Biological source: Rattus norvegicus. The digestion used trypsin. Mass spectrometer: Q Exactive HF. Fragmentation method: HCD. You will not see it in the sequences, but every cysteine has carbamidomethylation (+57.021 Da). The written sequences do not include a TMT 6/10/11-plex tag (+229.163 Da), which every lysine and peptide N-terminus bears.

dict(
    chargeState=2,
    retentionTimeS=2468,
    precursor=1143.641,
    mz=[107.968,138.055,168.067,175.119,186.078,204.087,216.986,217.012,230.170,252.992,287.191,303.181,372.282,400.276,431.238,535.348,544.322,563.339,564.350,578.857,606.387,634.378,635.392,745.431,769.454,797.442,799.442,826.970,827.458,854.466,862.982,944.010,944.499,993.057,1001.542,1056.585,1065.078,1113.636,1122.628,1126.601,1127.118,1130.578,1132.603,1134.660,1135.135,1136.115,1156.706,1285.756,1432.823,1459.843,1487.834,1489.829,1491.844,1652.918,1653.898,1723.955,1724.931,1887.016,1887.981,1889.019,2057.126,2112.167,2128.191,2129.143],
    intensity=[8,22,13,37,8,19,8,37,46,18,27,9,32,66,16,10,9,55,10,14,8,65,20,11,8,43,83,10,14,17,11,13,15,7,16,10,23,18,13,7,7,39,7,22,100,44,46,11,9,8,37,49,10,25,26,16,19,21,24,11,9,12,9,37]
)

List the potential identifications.
#1 GIYAYGFEKPSAIQQR (99%)

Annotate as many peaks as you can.
y1 +R (175.119) | y2 +Q (303.181) | y3 +Q (431.238) | y4 +I (544.322) | y7 +PSA (799.442) | y8 +K (1156.706) | y8++ (578.857) | y9 +E (1285.756) | y10 +F (1432.823) | y11 +G (1489.829) | y11++ (745.431) | y12 +Y (1652.918) | y12++ (826.970) | y13 +A (1723.955) | y14 +Y (1887.016) | y14++ (944.010) | b1 +G (287.191) | b2 +I (400.276) | b3 +Y (563.339) | b4 +A (634.378) | b5 +Y (797.442) | b6 +G (854.466) | b7 +F (1001.542) | b8 +E (1130.578) | b9 +K (1487.834) | b15 (2112.167) | b15++ (1056.585) | b11-H2O (1653.898) | b11-H2O++ (827.458) | b12-H2O (1724.931) | b12-H2O++ (862.982) | a2 (372.282) | a3 (535.348) | a4 (606.387) | a5 (769.454) | a9 (1459.843) | prec-NH3++ (1135.135) | cleaved tag (230.170)

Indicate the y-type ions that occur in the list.
y1, y2, y3, y4, y7, y8, y9, y10, y11, y12, y13 and y14.

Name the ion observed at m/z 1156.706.
m/z 1156.706 = y8; the last 8 residues (KPSAIQQR), charge 1+.